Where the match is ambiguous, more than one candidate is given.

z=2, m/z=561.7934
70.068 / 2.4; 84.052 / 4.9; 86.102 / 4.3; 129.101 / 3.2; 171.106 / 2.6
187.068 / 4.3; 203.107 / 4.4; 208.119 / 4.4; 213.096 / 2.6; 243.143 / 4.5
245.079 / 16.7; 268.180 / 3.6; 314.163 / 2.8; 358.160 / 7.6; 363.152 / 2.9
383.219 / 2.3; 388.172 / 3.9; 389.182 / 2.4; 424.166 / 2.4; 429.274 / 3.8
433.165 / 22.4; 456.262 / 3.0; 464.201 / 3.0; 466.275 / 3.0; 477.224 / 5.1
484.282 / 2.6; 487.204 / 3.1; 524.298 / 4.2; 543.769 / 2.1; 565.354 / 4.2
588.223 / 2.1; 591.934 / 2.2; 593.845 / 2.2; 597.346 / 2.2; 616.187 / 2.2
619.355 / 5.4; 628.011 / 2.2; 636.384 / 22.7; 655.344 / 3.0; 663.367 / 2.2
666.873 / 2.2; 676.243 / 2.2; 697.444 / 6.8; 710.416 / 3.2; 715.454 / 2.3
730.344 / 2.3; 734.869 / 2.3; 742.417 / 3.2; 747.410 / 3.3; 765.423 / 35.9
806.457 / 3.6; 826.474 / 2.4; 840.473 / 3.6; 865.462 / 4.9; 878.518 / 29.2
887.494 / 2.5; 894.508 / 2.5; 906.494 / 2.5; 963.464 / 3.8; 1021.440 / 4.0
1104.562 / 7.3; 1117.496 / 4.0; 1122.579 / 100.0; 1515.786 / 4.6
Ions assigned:
466.275	y3 +RKY
565.354	y4 +V
636.384	y5 +A
765.423	y6 +E
383.219	y6^2
878.518	y7 +L
245.079	b2 +DE
358.160	b3 +L
487.204	b4 +E
619.355	y5-NH3
747.410	y6-H2O
1122.579	prec
ID: DELEAVRKY
P(correct): 99%
Calculated monoisotopic mass: 1121.5717 Da; Error: +0.5 ppm; Matched intensity: 55%; Measured neutral mass: 1121.572 Da; Residues whose order the peaks leave open: D1-E2, R7-Y9

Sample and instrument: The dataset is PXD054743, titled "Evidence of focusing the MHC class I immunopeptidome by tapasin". The analysed material came from Homo sapiens. Sample details: strain: LCL 721.220; material: B-lymphoblast cell line; genotype: HLA-B*44:02 with tapasin; extract: MHC class I immunoaffinity purified peptides, acid eluted; fraction: 1. Sample preparation did not include digestion with a protease. The mass spectrometer used for acquisition was TripleTOF 5600.